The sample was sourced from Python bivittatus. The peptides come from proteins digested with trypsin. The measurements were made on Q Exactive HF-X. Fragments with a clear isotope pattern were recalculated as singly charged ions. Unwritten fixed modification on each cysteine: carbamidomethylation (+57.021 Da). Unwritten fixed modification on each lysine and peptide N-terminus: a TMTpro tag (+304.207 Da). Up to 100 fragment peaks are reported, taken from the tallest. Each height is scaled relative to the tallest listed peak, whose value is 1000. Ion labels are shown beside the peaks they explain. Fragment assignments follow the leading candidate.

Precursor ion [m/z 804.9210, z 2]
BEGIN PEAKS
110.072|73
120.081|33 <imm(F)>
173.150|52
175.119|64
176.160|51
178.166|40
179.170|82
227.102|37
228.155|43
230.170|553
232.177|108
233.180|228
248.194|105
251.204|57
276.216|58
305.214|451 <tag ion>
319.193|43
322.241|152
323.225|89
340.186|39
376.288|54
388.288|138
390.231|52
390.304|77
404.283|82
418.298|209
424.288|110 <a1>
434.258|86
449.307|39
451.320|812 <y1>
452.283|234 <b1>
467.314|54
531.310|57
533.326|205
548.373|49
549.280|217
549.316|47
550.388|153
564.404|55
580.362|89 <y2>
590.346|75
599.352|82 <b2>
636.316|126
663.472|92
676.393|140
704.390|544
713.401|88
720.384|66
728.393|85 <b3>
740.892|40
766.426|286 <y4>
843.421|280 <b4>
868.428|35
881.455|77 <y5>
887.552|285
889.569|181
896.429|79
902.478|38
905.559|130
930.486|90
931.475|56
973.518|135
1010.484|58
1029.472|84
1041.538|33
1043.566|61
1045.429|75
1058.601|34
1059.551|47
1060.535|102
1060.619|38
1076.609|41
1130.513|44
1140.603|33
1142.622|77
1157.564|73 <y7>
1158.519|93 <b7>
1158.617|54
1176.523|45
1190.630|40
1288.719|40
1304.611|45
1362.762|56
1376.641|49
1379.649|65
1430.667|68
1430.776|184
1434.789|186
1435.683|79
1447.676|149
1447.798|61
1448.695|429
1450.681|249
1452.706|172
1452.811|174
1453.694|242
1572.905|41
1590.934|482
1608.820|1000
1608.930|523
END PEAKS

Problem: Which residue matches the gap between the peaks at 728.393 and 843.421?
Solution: Gap 115.028: aspartate (D), residue mass 115.027.

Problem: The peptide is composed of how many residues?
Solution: 8 residues in total.

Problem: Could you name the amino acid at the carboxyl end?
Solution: Lysine, K.

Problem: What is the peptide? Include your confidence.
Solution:
1. FFEDGEEK - high

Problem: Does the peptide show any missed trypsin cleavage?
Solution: It has none.

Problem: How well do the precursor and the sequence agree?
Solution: We calculate m/z 804.9237, so the error is -3.3 ppm.

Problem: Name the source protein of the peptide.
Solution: Protein disulfide-isomerase A5 (PDIA5, A0A9F2PL14), residues 367 to 374.

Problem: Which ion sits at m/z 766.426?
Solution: The peak at m/z 766.426 belongs to y4, i.e. the last 4 residues (GEEK), charge 1+.